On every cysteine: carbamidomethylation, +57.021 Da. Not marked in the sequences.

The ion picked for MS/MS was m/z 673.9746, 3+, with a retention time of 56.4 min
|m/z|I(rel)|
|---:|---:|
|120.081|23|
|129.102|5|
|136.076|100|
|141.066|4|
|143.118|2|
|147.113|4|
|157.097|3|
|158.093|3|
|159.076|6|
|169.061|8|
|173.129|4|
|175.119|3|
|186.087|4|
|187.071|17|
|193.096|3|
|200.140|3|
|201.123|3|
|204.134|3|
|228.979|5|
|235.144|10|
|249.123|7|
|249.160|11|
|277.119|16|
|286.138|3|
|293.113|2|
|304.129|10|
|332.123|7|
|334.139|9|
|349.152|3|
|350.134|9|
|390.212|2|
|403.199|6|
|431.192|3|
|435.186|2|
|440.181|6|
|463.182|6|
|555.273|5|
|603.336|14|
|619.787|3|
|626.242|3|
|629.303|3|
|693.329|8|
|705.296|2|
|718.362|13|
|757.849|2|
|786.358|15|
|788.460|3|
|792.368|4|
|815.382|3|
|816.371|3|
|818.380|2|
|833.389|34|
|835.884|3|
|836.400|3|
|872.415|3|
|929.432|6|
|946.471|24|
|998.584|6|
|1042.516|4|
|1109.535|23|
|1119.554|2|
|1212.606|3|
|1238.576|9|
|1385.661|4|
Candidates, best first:
1. EGYVGEFEYIDDGRWGK, near certain, 99%
Elemental formula: C92H126N22O30
Monoisotopic mass: 2018.9010 Da
Intensity explained: 77%
Backbone bonds with an ion: 14 of 16
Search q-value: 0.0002
Measured neutral mass: 2018.902 Da
Residues whose order the peaks leave open: E1-G2, G13-R14
Matched peaks: imm Y at 136.076, y7 at 833.389, y8 at 946.471, y9 at 1109.535, imm F at 120.081, b2 at 187.071, internal-EF at 277.119, y13^2+ at 786.358, y5 at 603.336, y6 at 718.362, y10 at 1238.576, b3 at 350.134, internal-GEF at 334.139, b2-H2O at 169.061, y11^2+ at 693.329, internal-EF-CO at 249.123, b3-H2O at 332.123, a2 at 159.076, internal-GEFE at 463.182, internal-FEY at 440.181, y9^2+ at 555.273, y1-H2O at 129.102, y1 at 147.113, y11 at 1385.661, internal-VGE at 286.138, y10^2+ at 619.787, y7-H2O at 815.382, y14^2+ at 835.884, b4-H2O at 431.192, y7-NH3 at 816.371, y2 at 204.134, internal-VG at 157.097, y12^2+ at 757.849, internal-EY at 293.113, y3 at 390.212

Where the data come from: Sample details: organism: Metallosphaera javensis and Candidatus Micrarchaeota ARM-1; material: whole cells; treatment: co-culture with symbiont ARM-1. The enzyme used for digestion was trypsin. Fragmentation by HCD; spectra measured on Orbitrap Exploris 480.